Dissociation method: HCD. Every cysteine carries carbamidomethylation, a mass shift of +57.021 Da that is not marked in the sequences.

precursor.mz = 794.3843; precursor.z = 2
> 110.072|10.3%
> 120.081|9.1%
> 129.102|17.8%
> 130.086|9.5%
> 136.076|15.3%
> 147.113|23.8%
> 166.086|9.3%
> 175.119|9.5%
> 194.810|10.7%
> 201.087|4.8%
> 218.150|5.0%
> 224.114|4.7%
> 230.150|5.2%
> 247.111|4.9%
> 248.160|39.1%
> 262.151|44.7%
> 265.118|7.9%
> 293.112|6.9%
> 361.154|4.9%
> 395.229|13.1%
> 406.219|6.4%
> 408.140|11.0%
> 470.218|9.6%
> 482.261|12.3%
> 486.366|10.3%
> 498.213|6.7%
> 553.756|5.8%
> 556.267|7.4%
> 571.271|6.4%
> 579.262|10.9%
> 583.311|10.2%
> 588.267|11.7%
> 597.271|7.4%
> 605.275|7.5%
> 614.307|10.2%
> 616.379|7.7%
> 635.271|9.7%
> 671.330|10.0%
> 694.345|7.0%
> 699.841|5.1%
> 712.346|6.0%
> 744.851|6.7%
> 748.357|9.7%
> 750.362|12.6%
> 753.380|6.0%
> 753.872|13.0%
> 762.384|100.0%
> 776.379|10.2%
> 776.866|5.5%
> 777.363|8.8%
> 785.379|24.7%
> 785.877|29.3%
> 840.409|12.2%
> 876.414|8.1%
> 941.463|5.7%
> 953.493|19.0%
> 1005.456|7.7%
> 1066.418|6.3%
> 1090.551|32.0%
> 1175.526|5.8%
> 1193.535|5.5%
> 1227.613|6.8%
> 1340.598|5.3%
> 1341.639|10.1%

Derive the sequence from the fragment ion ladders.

At charge 2+, a precursor m/z of 794.3843 gives a neutral mass of 1586.754 Da.

Stepping through the y ions from the C-terminus, beginning from water plus a proton (19.018):
y1 147.113: +128.095 = K
y2 248.160: +101.047 = T
y3 395.229: +147.069 = F
y4 482.261: +87.032 = S
y5 583.311: +101.050 = T
y6 712.346: +129.035 = E
y7 840.409: +128.063 = Q
y8 953.493: +113.084 = L/I
y9 1090.551: +137.058 = H
y10 1227.613: +137.062 = H
From the end of the y ladder to the whole peptide (MH+): 360.15 = a gap of unknown composition

Stepping through the b ions from the N-terminus, beginning from a proton (1.007):
b2 247.111: +246.104 = maybe M(+15.99) + V; order not shown
b3 361.154: +114.043 = N
b4 498.213: +137.059 = H
b5 635.271: +137.058 = H
b6 748.357: +113.086 = L/I
b7 876.414: +128.057 = Q
b8 1005.456: +129.042 = E
b10 1193.535: +188.079 = maybe G + M, or S + T; order not shown
b11 1340.598: +147.063 = F
Taking water and the last b ion from MH+ leaves 229.15 = maybe K + T; order not shown

These steps get as far as <246.104>NHHLQETSFTK, leaving the gaps open. L stands for leucine or isoleucine, which have the same mass.

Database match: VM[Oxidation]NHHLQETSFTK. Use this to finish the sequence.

246.104 = VM[Oxidation] (calculated 246.104)
Calculated mass 1586.751 Da; observed 1586.754 Da.

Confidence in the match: 99%
Fragment matches: 762.384 [precursor-CH4SO²⁺]; 248.160 [y2]; 1090.551 [y9]; 785.877 [precursor-NH3²⁺]; 785.379 [precursor-H2O²⁺]; 147.113 [y1]; 953.493 [y8]; 129.102 [y1-H2O]; 395.229 [y3]; 482.261 [y4]; 840.409 [y7]; 588.267 [b10-H2O²⁺]; 110.072 [immonium H]; 583.311 [y5]; 614.307 [y10²⁺]; 671.330 [y11²⁺]; 748.357 [b6]; 635.271 [b5]; 470.218 [a4]; 130.086 [y1-NH3]; 120.081 [immonium F]; 876.414 [b7]; 1005.456 [b8]; 597.271 [b10²⁺]; 694.345 [y6-H2O]; 1227.613 [y10]; 744.851 [y12²⁺]; 498.213 [b4]; 571.271 [b5-CH4SO]; 712.346 [y6]; 1175.526 [b10-H2O]; 553.756 [b9²⁺]; 941.463 [b8-CH4SO]; 1193.535 [b10]; 1340.598 [b11]; 230.150 [y2-H2O]; 361.154 [b3]; 247.111 [b2]